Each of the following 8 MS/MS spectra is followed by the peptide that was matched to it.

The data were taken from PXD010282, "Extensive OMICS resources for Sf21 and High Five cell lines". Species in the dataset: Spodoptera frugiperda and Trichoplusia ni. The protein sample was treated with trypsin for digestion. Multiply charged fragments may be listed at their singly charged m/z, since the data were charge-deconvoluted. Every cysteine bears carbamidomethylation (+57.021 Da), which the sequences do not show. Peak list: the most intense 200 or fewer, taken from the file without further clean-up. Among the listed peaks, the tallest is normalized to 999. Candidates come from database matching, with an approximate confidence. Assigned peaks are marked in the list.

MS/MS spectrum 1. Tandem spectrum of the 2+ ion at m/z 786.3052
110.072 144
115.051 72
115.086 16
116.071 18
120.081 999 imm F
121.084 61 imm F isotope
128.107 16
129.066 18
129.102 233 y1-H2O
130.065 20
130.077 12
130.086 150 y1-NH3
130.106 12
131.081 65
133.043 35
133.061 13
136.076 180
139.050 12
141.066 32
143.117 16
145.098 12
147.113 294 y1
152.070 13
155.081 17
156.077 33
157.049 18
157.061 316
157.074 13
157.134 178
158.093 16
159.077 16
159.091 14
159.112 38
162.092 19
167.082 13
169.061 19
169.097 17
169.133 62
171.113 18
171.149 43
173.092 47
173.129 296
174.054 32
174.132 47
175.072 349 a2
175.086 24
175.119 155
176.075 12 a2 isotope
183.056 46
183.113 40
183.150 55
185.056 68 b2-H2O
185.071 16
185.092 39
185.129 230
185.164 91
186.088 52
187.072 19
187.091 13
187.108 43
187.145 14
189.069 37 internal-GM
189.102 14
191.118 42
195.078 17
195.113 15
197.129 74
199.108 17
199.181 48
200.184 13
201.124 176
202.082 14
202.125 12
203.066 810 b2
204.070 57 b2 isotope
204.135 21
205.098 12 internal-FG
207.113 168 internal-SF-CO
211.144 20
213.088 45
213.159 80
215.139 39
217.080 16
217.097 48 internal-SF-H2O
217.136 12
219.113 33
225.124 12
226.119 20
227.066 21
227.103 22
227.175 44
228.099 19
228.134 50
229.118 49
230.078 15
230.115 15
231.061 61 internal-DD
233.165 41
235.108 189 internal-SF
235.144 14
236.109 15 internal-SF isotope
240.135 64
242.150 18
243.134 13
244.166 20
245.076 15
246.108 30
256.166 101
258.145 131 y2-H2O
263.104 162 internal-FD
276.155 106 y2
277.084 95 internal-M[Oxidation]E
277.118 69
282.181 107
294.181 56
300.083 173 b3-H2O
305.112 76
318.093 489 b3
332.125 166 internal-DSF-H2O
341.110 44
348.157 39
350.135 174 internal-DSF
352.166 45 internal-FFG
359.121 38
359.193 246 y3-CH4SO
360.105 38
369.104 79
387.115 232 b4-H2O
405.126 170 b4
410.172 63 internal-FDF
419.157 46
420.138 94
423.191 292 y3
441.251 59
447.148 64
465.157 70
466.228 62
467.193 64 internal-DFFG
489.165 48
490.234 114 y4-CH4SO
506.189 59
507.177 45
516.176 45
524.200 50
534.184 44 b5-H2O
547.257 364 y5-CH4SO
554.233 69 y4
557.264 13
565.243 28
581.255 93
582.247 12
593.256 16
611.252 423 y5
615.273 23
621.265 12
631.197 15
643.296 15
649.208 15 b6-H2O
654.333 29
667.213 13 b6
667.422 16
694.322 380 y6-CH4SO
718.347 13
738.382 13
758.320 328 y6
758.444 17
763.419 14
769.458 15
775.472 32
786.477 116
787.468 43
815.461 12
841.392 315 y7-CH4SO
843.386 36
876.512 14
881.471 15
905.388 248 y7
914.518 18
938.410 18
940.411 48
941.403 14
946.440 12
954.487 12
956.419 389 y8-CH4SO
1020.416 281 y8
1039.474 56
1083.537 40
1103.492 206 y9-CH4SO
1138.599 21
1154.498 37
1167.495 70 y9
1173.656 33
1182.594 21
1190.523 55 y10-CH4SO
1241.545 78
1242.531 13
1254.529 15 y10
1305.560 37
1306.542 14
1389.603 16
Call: SDDSFDFFGMM[Oxidation]EK, highly likely, 95%

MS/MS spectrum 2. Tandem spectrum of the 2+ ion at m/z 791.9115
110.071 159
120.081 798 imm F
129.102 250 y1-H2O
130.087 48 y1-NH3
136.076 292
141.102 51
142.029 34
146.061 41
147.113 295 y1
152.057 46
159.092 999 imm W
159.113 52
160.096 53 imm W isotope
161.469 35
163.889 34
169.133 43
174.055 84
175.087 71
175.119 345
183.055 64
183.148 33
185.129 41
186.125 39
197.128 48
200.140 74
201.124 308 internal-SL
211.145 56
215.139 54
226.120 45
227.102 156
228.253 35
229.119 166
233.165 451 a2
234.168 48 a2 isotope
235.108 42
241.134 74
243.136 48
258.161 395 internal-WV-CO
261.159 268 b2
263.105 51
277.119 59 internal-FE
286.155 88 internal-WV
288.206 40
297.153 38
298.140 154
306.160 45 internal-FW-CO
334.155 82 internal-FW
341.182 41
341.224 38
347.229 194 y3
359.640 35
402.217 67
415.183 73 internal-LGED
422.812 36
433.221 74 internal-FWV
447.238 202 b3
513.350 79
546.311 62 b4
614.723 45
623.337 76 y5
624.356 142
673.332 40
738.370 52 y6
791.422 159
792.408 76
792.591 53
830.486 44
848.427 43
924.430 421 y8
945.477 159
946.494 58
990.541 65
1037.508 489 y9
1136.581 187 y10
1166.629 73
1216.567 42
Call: IFWVLGEDFESLK, almost certain, 99%

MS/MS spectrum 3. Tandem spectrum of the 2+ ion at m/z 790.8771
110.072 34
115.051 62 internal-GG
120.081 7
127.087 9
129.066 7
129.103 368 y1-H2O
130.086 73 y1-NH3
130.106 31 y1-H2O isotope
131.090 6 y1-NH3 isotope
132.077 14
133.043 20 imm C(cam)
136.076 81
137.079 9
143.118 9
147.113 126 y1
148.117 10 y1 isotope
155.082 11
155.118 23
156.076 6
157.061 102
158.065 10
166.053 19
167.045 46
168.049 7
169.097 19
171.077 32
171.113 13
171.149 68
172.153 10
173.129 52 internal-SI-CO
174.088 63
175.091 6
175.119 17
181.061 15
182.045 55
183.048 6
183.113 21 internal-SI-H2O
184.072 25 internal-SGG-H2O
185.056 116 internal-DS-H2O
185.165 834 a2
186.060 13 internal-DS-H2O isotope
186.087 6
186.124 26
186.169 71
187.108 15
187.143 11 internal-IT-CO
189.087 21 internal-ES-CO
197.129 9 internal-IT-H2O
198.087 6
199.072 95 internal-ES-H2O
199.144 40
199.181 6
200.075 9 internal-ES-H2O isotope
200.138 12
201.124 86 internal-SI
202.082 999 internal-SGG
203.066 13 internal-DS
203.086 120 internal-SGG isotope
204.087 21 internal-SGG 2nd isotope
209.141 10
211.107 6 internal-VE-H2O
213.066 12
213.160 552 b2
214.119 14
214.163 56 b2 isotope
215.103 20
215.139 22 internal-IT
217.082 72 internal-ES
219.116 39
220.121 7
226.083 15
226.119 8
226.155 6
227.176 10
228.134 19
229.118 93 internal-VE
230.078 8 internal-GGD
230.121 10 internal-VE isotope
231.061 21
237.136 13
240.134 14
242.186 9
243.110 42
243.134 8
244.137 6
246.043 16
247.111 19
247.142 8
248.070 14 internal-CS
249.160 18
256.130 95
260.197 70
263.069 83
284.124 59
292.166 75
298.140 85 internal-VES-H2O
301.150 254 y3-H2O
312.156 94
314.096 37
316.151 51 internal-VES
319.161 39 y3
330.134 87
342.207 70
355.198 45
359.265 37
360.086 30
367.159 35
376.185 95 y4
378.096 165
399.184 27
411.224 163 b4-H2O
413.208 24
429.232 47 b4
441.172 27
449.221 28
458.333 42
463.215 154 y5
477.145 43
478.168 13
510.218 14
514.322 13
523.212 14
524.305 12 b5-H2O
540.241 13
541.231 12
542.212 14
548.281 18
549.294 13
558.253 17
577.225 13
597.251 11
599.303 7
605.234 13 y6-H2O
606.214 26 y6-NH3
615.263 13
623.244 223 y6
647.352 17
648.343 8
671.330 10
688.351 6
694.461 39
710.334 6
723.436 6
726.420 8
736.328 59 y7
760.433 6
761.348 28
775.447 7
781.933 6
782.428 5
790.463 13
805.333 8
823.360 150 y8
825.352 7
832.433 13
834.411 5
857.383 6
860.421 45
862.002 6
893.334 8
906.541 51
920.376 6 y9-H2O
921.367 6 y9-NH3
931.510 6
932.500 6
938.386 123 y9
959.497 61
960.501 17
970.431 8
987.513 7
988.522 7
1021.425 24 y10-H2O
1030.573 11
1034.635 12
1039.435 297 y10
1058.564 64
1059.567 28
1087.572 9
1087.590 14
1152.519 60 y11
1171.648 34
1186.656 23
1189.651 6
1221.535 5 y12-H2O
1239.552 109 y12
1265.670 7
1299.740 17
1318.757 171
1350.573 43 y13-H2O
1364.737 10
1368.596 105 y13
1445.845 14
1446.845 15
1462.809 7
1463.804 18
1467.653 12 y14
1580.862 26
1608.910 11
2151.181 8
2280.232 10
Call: IVESITDSICSGGDK, almost certain, 99%

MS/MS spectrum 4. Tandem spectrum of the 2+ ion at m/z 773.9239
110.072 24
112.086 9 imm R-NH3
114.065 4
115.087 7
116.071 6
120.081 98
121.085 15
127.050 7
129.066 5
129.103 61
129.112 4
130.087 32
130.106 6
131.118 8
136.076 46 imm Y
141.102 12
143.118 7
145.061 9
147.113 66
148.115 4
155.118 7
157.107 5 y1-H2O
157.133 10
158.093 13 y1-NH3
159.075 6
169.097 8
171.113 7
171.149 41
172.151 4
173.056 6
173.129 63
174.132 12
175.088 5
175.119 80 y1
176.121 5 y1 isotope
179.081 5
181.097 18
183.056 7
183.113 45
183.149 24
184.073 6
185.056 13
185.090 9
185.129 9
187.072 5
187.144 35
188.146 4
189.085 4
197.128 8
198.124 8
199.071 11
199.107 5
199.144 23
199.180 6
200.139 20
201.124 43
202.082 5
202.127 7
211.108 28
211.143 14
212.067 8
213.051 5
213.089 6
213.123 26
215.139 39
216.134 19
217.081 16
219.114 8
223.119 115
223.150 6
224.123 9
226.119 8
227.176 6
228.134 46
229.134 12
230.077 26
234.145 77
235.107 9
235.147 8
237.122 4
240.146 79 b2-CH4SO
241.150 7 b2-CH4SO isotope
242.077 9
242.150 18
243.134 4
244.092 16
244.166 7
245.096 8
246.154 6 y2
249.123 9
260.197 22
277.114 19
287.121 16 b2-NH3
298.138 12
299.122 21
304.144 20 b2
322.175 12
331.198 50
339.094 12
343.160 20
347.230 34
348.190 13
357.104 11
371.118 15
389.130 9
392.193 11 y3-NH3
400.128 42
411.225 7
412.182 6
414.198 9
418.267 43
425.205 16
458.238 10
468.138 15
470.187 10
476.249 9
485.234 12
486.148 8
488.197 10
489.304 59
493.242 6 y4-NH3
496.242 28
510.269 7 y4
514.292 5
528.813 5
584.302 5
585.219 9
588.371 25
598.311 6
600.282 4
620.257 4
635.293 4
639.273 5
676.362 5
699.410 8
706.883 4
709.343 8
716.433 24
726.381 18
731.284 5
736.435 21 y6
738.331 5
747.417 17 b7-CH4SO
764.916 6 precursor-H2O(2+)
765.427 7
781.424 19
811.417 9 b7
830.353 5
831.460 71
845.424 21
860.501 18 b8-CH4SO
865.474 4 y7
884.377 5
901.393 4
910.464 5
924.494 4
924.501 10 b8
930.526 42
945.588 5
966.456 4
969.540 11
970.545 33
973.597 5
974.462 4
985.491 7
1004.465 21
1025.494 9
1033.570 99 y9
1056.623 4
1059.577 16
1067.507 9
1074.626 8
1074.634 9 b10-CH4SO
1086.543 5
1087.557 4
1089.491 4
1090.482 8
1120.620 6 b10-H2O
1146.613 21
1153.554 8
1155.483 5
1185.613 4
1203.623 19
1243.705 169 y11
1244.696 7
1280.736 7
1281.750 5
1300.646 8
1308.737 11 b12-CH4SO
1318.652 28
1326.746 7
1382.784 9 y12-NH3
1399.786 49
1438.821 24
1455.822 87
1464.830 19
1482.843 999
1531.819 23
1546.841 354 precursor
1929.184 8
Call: M[Oxidation]RPLPAELITYAR, highly likely, 90%

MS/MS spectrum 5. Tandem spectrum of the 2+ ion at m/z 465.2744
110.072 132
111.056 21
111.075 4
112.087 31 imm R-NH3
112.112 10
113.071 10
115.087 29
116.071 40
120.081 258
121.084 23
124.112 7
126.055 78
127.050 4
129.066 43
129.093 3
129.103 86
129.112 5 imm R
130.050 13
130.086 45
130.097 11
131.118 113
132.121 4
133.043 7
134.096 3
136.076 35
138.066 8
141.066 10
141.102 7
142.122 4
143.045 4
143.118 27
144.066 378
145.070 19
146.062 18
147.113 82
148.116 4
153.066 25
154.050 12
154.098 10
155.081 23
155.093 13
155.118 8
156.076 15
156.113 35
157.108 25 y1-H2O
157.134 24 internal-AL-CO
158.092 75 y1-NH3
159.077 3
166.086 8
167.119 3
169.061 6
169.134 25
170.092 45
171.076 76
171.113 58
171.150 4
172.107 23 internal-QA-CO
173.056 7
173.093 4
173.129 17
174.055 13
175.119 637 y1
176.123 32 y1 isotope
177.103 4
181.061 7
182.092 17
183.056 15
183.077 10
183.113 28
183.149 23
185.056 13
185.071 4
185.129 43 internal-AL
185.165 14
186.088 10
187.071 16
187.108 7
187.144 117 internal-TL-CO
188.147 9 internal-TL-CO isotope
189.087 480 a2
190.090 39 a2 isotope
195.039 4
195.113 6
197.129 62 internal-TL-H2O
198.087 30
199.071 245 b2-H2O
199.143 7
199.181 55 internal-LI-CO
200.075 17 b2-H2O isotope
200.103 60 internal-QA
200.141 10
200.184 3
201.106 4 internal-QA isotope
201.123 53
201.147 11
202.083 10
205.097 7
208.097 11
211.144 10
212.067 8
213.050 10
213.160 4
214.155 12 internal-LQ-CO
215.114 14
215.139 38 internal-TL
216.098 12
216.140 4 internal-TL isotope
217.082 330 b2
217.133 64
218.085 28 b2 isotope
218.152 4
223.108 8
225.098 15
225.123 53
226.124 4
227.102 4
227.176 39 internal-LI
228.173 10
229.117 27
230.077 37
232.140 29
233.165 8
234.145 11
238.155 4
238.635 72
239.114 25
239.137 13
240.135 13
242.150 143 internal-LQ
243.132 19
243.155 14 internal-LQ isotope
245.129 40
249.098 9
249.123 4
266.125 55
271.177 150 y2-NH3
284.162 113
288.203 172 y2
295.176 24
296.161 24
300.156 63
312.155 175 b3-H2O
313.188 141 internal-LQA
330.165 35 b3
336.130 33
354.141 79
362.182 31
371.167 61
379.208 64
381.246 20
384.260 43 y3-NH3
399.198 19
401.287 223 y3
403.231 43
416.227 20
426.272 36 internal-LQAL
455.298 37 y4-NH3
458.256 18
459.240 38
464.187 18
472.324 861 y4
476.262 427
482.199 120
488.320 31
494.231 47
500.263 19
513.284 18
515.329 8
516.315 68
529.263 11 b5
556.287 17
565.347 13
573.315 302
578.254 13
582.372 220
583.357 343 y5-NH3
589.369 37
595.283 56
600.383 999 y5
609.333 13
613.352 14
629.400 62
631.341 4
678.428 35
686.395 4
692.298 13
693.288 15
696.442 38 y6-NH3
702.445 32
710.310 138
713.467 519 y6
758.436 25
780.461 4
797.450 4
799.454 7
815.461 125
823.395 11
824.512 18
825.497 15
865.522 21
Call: DTLQALIR, almost certain, 99%

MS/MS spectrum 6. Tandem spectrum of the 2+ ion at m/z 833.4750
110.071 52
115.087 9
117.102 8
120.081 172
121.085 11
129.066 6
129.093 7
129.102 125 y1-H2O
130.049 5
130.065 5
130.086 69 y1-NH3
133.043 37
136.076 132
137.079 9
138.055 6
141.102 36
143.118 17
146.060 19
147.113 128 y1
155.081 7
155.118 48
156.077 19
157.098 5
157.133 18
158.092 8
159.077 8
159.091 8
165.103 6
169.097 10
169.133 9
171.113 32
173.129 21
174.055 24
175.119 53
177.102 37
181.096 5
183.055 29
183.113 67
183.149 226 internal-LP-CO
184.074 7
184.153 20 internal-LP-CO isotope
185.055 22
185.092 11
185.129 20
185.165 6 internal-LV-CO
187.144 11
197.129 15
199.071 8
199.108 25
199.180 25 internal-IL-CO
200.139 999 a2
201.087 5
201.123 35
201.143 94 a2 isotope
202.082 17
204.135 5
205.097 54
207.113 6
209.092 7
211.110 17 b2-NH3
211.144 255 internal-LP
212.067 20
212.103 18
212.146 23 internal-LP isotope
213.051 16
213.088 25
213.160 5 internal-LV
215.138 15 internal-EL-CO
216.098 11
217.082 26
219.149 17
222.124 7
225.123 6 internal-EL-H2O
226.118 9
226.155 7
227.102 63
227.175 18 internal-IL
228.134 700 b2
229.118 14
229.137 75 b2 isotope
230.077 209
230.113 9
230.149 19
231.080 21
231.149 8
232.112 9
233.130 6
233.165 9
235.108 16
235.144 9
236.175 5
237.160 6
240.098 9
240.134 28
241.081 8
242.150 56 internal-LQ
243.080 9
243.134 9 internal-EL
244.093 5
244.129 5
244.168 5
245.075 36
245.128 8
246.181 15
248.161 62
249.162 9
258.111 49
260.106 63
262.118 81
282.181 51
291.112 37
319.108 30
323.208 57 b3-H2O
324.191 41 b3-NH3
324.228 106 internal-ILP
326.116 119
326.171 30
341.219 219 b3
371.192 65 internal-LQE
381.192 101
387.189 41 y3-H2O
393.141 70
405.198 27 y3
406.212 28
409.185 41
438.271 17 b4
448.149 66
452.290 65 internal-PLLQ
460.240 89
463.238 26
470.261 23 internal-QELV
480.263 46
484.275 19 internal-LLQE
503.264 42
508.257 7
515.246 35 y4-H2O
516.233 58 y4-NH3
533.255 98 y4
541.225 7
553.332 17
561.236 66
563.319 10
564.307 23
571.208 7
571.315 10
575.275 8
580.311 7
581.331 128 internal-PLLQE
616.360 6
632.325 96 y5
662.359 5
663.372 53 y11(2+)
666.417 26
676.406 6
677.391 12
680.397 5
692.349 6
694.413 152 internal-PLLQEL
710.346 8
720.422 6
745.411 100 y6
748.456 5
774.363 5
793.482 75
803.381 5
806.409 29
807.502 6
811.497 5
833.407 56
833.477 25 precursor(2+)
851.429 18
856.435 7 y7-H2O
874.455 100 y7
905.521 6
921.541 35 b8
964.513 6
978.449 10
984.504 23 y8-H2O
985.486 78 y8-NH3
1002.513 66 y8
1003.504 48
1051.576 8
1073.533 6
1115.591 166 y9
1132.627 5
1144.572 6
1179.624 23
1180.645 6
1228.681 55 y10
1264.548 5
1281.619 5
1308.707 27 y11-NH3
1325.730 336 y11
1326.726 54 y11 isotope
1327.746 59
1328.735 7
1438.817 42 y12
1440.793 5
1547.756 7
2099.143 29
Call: NILPLLQELVQEEK, almost certain, 99%

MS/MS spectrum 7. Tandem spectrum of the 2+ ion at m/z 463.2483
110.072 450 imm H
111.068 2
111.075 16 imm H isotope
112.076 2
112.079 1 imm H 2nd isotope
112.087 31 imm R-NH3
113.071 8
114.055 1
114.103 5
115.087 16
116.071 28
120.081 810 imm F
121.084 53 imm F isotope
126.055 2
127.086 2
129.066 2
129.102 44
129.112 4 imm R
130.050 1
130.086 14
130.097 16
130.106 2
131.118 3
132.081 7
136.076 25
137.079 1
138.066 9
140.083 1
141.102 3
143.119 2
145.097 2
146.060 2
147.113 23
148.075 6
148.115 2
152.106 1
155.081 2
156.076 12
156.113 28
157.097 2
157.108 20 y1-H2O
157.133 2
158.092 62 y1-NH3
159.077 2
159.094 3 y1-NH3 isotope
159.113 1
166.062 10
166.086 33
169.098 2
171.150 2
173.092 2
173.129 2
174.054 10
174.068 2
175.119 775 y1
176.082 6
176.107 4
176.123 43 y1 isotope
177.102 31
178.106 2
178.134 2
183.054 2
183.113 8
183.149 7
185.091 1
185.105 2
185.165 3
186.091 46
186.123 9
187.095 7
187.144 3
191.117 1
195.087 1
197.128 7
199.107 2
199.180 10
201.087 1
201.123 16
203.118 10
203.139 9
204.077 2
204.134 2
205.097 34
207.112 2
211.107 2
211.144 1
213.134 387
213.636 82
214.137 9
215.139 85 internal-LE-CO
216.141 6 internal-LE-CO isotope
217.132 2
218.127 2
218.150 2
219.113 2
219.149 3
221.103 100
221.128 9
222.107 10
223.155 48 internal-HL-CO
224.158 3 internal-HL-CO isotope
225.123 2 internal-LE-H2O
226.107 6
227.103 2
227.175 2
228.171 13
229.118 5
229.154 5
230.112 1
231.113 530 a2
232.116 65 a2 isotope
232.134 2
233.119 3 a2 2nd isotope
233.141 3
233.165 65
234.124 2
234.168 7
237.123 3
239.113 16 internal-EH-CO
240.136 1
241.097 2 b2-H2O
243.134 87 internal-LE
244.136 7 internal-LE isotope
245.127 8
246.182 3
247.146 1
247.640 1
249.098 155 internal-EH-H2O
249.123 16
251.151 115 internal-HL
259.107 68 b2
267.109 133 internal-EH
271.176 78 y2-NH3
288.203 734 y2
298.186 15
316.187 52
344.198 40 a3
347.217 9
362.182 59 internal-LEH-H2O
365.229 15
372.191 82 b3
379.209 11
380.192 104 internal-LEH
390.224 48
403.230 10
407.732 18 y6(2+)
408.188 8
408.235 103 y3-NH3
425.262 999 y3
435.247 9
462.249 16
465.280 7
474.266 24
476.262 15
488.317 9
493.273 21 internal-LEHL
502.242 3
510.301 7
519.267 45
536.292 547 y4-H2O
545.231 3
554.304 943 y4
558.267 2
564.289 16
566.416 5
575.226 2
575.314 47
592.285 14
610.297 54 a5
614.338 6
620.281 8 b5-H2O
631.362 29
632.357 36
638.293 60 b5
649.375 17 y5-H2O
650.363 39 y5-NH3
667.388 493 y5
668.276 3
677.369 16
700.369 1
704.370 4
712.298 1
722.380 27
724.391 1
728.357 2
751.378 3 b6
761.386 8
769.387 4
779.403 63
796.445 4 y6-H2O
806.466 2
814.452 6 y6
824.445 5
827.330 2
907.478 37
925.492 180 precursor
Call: [Gln->pyro-Glu]-QFLEHLR, almost certain, 99%

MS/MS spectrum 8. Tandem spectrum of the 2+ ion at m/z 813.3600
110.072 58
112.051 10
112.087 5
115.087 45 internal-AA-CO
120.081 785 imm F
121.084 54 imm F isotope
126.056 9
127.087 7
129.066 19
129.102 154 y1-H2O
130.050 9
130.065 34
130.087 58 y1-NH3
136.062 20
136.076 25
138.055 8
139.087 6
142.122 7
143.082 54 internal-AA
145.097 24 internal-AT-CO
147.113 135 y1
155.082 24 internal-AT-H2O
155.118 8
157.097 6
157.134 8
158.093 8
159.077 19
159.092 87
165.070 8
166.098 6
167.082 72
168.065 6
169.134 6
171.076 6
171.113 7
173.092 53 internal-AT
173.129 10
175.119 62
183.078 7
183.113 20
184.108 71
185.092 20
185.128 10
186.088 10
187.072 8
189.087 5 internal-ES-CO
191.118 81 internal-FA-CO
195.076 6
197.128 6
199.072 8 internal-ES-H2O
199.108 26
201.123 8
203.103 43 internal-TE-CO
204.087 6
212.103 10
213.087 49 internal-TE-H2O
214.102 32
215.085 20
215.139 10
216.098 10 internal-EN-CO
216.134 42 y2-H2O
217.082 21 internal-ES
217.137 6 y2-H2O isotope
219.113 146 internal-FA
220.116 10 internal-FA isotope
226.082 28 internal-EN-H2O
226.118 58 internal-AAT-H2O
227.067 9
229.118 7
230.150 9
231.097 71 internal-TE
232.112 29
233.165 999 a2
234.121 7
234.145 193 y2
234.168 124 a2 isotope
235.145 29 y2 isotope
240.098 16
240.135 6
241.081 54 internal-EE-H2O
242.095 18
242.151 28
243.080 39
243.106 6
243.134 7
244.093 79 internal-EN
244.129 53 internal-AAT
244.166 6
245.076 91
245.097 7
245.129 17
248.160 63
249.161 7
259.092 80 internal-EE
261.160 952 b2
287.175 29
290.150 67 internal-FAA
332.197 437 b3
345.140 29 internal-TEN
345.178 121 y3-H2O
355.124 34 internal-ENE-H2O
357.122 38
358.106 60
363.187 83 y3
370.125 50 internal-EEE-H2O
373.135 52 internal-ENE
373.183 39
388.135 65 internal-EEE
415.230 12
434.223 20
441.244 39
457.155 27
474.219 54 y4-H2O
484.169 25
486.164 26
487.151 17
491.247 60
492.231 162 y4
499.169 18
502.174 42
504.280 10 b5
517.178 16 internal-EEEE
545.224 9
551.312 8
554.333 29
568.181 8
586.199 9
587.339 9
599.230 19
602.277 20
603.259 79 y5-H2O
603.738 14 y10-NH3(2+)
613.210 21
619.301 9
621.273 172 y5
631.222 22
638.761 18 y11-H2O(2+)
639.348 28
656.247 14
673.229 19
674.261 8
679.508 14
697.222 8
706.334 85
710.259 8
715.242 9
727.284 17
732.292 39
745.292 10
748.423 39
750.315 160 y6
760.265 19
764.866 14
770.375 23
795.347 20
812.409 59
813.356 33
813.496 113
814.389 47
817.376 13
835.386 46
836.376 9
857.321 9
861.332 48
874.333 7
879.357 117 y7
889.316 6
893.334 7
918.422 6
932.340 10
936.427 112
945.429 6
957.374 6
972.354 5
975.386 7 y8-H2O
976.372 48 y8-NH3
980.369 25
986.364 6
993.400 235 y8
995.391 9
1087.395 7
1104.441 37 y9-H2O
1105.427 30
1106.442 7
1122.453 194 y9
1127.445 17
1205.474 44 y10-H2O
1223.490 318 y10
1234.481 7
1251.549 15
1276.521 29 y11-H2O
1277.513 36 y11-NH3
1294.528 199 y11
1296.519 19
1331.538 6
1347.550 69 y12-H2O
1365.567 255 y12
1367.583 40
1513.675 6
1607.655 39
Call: LFAATENEEEEESK, almost certain, 99%